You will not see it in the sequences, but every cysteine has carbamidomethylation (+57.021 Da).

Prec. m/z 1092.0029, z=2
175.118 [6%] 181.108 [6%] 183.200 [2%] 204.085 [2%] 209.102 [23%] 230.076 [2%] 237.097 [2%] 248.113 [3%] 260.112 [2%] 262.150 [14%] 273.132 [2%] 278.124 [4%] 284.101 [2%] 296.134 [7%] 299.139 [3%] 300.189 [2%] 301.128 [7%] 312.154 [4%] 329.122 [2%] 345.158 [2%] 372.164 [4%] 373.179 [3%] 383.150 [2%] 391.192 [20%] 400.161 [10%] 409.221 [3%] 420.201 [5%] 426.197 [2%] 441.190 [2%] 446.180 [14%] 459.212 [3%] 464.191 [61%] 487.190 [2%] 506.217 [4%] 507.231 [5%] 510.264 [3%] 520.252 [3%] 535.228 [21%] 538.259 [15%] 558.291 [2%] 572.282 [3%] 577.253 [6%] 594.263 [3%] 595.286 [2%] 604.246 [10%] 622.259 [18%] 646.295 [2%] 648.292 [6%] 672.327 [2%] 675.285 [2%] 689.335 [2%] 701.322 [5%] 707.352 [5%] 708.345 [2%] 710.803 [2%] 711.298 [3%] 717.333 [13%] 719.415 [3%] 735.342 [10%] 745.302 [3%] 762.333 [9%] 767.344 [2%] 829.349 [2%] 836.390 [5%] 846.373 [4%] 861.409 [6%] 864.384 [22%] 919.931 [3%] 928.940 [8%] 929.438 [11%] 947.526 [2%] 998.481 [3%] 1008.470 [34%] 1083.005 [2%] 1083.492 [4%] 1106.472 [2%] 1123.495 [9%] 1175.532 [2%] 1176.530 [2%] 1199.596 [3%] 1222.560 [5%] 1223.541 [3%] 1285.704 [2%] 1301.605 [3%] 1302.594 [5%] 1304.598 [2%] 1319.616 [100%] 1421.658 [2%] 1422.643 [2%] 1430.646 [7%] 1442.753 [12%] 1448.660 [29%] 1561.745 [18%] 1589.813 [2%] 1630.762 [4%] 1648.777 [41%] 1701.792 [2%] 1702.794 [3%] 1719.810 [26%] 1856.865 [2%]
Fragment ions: 175.118 (y1) | 262.150 (y2) | 391.192 (y3) | 506.217 (y4) | 577.253 (y5) | 648.292 (y6) | 762.333 (y7) | 861.409 (y8) | 1008.470 (y9) | 1123.495 (y10) | 1222.560 (y11) | 1319.616 (y12) | 1448.660 (y13) | 1561.745 (y14) | 1648.777 (y15) | 1719.810 (y16) | 1856.865 (y17) | 928.940 (y17²⁺) | 464.191 (b3) | 535.228 (b4) | 622.259 (b5) | 735.342 (b6) | 864.384 (b7) | 1175.532 (b10) | 1421.658 (b12) | 373.179 (y3-H2O) | 745.302 (y7-NH3) | 1106.472 (y10-NH3) | 1301.605 (y12-H2O) | 1302.594 (y12-NH3) | 1430.646 (y13-H2O) | 1630.762 (y15-H2O) | 1701.792 (y16-H2O) | 1702.794 (y16-NH3) | 919.931 (y17-H2O²⁺) | 446.180 (b3-H2O) | 604.246 (b5-H2O) | 717.333 (b6-H2O) | 846.373 (b7-H2O) | 1304.598 (b11-H2O) | 299.139 (a2) | 507.231 (a4) | 594.263 (a5) | 707.352 (a6) | 836.390 (a7) | 1083.005 (precursor-H2O²⁺) | 1083.492 (precursor-NH3²⁺) | 181.108 (HA-CO internal) | 209.102 (HA internal) | 273.132 (YH-CO internal) | 278.124 (HAS-H2O internal) | 296.134 (HAS internal) | 301.128 (YH internal) | 312.154 (PVD internal) | 372.164 (YHA internal) | 409.221 (HASL internal) | 558.291 (PVDFV internal) | 929.438 (y17²⁺ 13C) | 1176.530 (b10 13C)
Sequence: YYHASLEPVDFVNAADESR (confidence 99%)
Molecular formula: C97H139N25O33 | Calculated monoisotopic mass: 2181.9967 Da | Mass error: -2.5 ppm | Bond coverage: 17 of 18 | From protein: Serpin B13 (SERPINB13, Q9UIV8) | Organism: Homo sapiens | Measured neutral mass: 2181.991 Da

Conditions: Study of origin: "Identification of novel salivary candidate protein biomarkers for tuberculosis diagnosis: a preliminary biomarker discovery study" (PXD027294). Sample species: Homo sapiens. The sample: material: saliva. Proteins were digested with trypsin. Setup: Q Exactive, HCD.